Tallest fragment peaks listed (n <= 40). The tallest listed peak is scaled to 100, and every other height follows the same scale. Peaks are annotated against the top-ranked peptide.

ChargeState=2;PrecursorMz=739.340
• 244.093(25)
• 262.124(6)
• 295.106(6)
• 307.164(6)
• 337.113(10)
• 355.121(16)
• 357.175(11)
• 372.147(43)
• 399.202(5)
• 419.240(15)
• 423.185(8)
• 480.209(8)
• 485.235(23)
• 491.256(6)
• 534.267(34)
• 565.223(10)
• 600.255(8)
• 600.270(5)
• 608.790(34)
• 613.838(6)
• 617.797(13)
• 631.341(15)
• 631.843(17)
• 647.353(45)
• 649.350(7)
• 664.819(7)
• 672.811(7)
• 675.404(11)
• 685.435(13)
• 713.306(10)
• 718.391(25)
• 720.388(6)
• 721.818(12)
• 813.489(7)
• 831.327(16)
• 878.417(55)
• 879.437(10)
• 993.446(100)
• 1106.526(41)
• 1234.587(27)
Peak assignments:
- b2, 244.093
- b3-NH3, 355.121
- internal-QLD, 357.175
- b3, 372.147
- y3, 419.240
- b4, 485.235
- y4, 534.267
- b5, 600.255
- y10-H2O(2+), 608.790
- y10(2+), 617.797
- y5, 647.353
- y6, 718.391
- b7, 831.327
- y7, 878.417
- y8, 993.446
- y9, 1106.526
- y10, 1234.587
Candidate peptides:
  DQQLDC[Carbamidomethyl]ALDLMR - very strong
Mods: carbamidomethylation on C6
Formula: C59H100N18O22S2
Calculated monoisotopic mass: 1476.6701 Da
Intensity explained: 73%
From protein: F-actin-capping protein subunit beta (CAPZB, P47756)
Taxon: Homo sapiens
Stretches of unproven order: D1-Q2, L10-R12

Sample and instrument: The biological material was derived from Homo sapiens. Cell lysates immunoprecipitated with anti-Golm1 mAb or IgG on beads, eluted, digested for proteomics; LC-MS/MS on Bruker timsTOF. Experimental condition: strain: NCI-H295R; treatment: control IgG pull-down; extract: immunoprecipitation. Proteins were cut into peptides with trypsin. Data were collected on Bruker Daltonics timsTOF series.